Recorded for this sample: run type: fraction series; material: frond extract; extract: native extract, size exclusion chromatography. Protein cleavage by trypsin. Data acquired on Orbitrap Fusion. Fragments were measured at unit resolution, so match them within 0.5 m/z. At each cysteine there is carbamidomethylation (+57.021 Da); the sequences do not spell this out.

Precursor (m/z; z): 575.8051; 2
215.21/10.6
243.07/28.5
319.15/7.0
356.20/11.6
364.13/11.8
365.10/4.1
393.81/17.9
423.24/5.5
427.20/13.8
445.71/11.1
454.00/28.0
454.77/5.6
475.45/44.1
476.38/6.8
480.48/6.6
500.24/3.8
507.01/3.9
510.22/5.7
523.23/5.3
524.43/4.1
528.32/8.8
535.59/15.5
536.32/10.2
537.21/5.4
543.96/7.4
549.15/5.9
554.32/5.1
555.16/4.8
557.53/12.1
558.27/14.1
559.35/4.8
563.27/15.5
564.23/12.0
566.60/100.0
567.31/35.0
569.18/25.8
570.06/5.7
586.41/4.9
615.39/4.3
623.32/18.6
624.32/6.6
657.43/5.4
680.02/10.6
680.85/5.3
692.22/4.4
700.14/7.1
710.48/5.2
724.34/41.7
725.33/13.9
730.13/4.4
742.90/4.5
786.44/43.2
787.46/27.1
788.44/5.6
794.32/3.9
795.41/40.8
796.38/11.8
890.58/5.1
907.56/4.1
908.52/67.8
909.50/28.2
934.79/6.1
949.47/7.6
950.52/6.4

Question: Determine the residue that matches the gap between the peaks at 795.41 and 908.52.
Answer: They sit 113.11 apart, and that matches leucine or isoleucine (L/I) (residue mass 113.08).

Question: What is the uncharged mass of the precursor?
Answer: 1149.596 Da, calculated as (m/z − 1.00728) × 2.

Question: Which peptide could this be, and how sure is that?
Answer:
1. LELATSLM[+15.9949]EK (very high)

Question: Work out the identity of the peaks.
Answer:
y3 423.24
y4 536.32
y5 623.32
y6 724.34
y7 795.41
y8 908.52
b2 243.07
b3 356.20
b4 427.20
b5 528.32
b6 615.39
y8-H2O^2+ 445.71
b7-H2O 710.48
a2 215.21
p-H2O^2+ 566.60
y5 isotope 624.32
y6 isotope 725.33
y7 isotope 796.38
y8 isotope 909.50